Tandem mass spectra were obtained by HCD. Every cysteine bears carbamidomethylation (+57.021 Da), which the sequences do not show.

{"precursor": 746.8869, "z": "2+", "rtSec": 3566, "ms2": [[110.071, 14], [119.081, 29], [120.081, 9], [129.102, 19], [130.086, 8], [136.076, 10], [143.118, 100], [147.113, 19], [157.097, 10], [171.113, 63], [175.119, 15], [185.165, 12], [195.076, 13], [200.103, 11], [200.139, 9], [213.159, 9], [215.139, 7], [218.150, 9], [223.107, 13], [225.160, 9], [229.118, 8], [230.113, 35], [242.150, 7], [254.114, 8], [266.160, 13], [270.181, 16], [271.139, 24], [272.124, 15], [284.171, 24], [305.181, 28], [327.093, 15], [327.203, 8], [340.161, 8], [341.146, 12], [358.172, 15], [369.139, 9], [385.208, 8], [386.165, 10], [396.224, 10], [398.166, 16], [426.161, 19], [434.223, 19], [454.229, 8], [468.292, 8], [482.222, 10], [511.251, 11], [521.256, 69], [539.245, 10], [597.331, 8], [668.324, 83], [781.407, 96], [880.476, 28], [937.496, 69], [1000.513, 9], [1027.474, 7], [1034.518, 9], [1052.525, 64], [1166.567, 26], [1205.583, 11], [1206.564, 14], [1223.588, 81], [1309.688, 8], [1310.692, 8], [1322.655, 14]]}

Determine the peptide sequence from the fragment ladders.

In neutral form, the 2+ precursor at m/z 746.8869 has a mass of 1491.759 Da.

y ions read from the C-terminal end; the starting point is water plus a proton (19.018):
y1 147.113: +128.095 = K
y2 218.150: +71.037 = A
y3 305.181: +87.031 = S
y4 434.223: +129.042 = E
y5 521.256: +87.033 = S
y6 668.324: +147.068 = F
y7 781.407: +113.083 = L/I
y8 880.476: +99.069 = V
y9 937.496: +57.020 = G
y10 1052.525: +115.029 = maybe D
y11 1166.567: +114.042 = N
y12 1223.588: +57.021 = G
y13 1322.655: +99.067 = V
Difference between MH+ and the last y ion: 170.11 = perhaps A + V, or G + L/I (order unknown)

Start at 1.007 (a proton) and follow the b series from the N-terminus:
b2 171.113: +170.106 = perhaps A + V, or G + L/I (order unknown)
b3 270.181: +99.068 = V
b4 327.203: +57.022 = G

These steps get as far as <gap 170.106>VGN<gap 115.029>GVLFSESAK, leaving the gaps open. L = Leu or Ile.

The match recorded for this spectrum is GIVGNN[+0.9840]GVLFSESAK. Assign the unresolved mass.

170.106: GI, 170.106 by calculation
115.029: N[+0.9840], 115.027 by calculation
Whole peptide: calculated 1491.757 Da, measured 1491.759.

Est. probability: 99%
Marked peaks:
120.081  immonium F
129.102  y1-H2O
130.086  y1-NH3
143.118  a2
147.113  y1
157.097  int. VG
171.113  b2
185.165  int. IV-CO
200.139  y2-H2O
213.159  int. IV
218.150  y2
270.181  b3
271.139  int. VGN
272.124  int. N[+0.9840]GV
305.181  y3
327.203  b4
385.208  int. N[+0.9840]GVL
386.165  int. VGNN[+0.9840]
434.223  y4
521.256  y5
539.245  b6-NH3
668.324  y6
781.407  y7
880.476  y8
937.496  y9
1034.518  y10-H2O
1052.525  y10
1166.567  y11
1205.583  y12-H2O
1206.564  y12-NH3
1223.588  y12
1322.655  y13